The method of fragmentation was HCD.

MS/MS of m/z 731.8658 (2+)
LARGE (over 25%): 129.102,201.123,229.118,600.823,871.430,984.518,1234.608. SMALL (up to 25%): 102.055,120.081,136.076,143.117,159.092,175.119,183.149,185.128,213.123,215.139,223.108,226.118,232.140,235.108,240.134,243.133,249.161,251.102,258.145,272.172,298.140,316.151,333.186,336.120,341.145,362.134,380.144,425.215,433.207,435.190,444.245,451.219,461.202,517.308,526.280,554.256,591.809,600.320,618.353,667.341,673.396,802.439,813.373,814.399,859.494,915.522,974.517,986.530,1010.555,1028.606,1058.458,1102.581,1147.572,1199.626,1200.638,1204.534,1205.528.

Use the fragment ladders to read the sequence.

The 2+ precursor at m/z 731.8658 corresponds to a neutral mass of 1461.717 Da.

y series | from C-terminus | start H2O + H+ (19.018):
y1 175.119: +156.101 = R
y3 425.215: +250.096 = a gap consistent with S + Y
y4 554.256: +129.041 = E
y5 667.341: +113.085 = L/I
y6 814.399: +147.058 = F
y7 871.430: +57.031 = G
y8 984.518: +113.088 = L/I
y9 1147.572: +163.054 = Y
y10 1234.608: +87.036 = S
Difference between MH+ and the last y ion: 228.12 = a gap consistent with D + L/I, or E + V

b fragments, read from the N-terminus, starting with one proton (1.007):
b2 229.118: +228.111 = a gap consistent with D + L/I, or E + V, or M + P
b3 316.151: +87.033 = S

So far the sequence reads <228.111>SYLGFLE<250.096>R, with masses in place of the unread parts. Each L may be isoleucine.

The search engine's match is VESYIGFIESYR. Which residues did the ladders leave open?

228.111 = VE (calculated 228.111)
250.096 = SY (calculated 250.095)
The peptide's calculated mass is 1461.714 Da.

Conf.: 99%
Labelled peaks: 102.055 [immonium E] | 120.081 [immonium F] | 136.076 [immonium Y] | 175.119 [y1+] | 201.123 [a2+] | 215.139 [internal-IE-CO] | 223.108 [internal-SY-CO] | 229.118 [b2+] | 243.133 [internal-IE] | 251.102 [internal-SY] | 298.140 [b3-H2O+] | 316.151 [b3+] | 362.134 [internal-ESY-H2O] | 380.144 [internal-ESY] | 425.215 [y3+] | 461.202 [b4-H2O+] | 554.256 [y4+] | 667.341 [y5+] | 814.399 [y6+] | 871.430 [y7+] | 984.518 [y8+] | 1147.572 [y9+] | 1234.608 [y10+]